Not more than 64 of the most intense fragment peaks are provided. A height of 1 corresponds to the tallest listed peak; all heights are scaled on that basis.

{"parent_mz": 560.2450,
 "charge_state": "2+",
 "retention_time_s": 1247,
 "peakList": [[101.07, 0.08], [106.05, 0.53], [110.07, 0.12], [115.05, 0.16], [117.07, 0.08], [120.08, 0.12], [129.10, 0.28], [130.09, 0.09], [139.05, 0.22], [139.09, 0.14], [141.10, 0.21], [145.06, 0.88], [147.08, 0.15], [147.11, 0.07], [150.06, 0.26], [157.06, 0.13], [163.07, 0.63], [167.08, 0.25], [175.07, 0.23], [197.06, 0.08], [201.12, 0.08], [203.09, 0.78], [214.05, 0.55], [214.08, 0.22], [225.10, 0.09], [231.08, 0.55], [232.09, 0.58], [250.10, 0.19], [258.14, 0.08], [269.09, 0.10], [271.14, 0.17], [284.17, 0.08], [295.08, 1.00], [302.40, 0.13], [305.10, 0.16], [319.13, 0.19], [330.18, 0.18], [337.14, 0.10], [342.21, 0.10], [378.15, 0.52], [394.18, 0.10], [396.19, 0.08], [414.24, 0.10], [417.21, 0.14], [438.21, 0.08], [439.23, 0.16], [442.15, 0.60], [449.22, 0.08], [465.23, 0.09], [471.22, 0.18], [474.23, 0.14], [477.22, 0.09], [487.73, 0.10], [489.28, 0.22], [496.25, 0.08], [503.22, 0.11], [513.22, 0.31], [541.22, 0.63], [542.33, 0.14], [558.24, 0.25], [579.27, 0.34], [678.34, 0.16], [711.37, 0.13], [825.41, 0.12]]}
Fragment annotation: y1 +S at 106.05; y2 +G at 163.07; y3 +S at 250.10; y4 +S at 337.14; y5 +K(gg) at 579.27; y6 +V at 678.34; y7 +F at 825.41; b2 +M(ox)M(ox) at 295.08; b3 +F at 442.15; b4 +V at 541.22; y2-H2O at 145.06; y3-H2O at 232.09; y4-H2O at 319.13; b2-CH4SO at 231.08; b3-CH4SO at 378.15; b4-CH4SO at 477.22; a4 at 513.22; internal SS-CO at 147.08; internal SS-H2O at 157.06; internal SS at 175.07; internal K(gg)S at 330.18; internal VK(gg) at 342.21; internal M(ox)FV at 394.18; internal K(gg)SS at 417.21; internal K(gg)SSG at 474.23; internal FVK(gg) at 489.28; immonium F at 120.08
Top hit: M(ox)M(ox)FVK(gg)SSGS, probability 0.99
Calculated monoisotopic mass: 1118.4736 Da; Intensity explained: 60%; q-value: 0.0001; Order not fixed by the main ion series: none

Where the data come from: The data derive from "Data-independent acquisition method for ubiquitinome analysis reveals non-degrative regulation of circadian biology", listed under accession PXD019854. The biological material was derived from Homo sapiens. Sample details: strain: U2OS; material: cells; treatment: MG132 (proteasome inhibitor); dose: 10 µM; time: 4 h; medium: DMEM with 10% fetal bovine serum; extract: diGly (K-ε-GG) antibody enrichment; fraction: pool P2. The proteins underwent trypsin digestion. How were the spectra acquired? On Q Exactive, using HCD.